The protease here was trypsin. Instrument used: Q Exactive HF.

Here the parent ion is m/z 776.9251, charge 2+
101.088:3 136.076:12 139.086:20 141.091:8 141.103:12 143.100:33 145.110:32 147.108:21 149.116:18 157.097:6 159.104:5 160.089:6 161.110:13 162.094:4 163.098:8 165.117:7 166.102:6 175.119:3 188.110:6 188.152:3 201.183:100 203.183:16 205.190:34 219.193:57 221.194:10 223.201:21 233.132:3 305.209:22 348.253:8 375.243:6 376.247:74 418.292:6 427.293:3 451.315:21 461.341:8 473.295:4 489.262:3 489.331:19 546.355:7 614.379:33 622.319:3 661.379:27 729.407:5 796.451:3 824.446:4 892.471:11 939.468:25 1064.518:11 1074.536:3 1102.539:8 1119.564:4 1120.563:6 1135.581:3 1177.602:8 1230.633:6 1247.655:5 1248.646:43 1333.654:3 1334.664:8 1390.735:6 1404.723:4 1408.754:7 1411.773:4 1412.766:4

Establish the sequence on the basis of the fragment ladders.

The precursor has m/z 776.9251 and charge 2+, which gives a neutral mass of 1551.836 Da.

y ions: C-terminus first, starting mass water plus a proton (19.018):
y1 451.315: +432.297 = K(+304.21)
y2 614.379: +163.064 = Y
y3 729.407: +115.028 = D
y4 892.471: +163.064 = Y
y6 1064.518: +172.047 = a gap that may be D + G (this step gives no order)
y7 1177.602: +113.084 = L/I
From: last y ion; to: whole peptide (MH+); difference: 375.24 = A with the terminal +304.21

b-ion series, N-terminus onward, starting at 1.007 (a proton):
b1 376.247: +375.240 = A with the terminal +304.21
b2 489.331: +113.084 = L/I
b3 546.355: +57.024 = G
b4 661.379: +115.024 = D
b5 824.446: +163.067 = Y
b6 939.468: +115.022 = D
b7 1102.539: +163.071 = Y
What remains between the final b ion and the whole peptide (MH+, less water)? 432.29 = K(+304.21)

[iTRAQ8plex]-ALGDYDYK[iTRAQ8plex] matches; calculated mass 1551.839 Da. The ladders do not distinguish L from I.

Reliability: very high, 99%
Explained peaks: b(1) at 376.25 | y(2) at 614.38 | b(4) at 661.38 | b(6) at 939.47 | tag ion at 305.21 | y(1) at 451.32 | b(2) at 489.33 | imm(Y) at 136.08 | y(4) at 892.47 | y(6) at 1064.52 | y(7) at 1177.60 | a(1) at 348.25 | b(7) at 1102.54 | a(2) at 461.34 | b(3) at 546.36 | y(3) at 729.41 | b(5) at 824.45 | a(7) at 1074.54 | a(5) at 796.45